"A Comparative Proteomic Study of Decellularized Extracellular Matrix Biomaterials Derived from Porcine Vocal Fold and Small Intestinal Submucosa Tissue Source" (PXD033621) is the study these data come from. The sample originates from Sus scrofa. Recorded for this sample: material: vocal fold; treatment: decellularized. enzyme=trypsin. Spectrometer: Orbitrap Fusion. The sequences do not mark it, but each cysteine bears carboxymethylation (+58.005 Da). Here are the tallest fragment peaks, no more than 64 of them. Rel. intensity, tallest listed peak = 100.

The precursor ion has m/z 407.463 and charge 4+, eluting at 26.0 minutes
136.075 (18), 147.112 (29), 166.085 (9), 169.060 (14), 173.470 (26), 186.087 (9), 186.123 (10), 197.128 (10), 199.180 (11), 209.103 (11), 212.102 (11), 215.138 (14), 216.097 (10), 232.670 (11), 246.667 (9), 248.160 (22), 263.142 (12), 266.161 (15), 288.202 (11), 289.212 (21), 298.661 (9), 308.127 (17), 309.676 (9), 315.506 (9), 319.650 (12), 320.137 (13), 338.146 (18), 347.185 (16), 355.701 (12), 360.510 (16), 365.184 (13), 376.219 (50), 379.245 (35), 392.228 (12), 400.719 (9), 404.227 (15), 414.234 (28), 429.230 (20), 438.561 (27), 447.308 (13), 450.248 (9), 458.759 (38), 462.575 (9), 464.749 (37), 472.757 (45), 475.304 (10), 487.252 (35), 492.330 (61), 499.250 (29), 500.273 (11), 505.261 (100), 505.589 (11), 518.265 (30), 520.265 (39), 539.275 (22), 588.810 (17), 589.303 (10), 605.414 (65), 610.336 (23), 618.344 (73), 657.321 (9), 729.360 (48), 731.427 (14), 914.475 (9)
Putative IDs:
1. IEAHVYGKPNPICK (99%)
Elemental formula: C73H115N19O21S; Calculated mass: 1625.8236 Da; Intensity explained: 21%
Peak assignments: 136.075 = imm(Y); 147.112 = y1; 215.138 = a2; 308.127 = y2; 320.137 = EAH-18 internal; 338.146 = EAH internal; 365.184 = y6^2; 429.230 = y7^2; 438.561 = y11^3; 518.265 = y4; 539.275 = y9^2; 588.810 = y10^2; 729.360 = y6; 914.475 = y8
Likely interfering peptide: KHILIIEGATK (3+), giving 248.160 = y2; 266.161 = b2; 376.219 = y4; 379.245 = b3; 492.330 = b4; 505.261 = y5; 605.414 = b5; 618.344 = y6; 731.427 = y7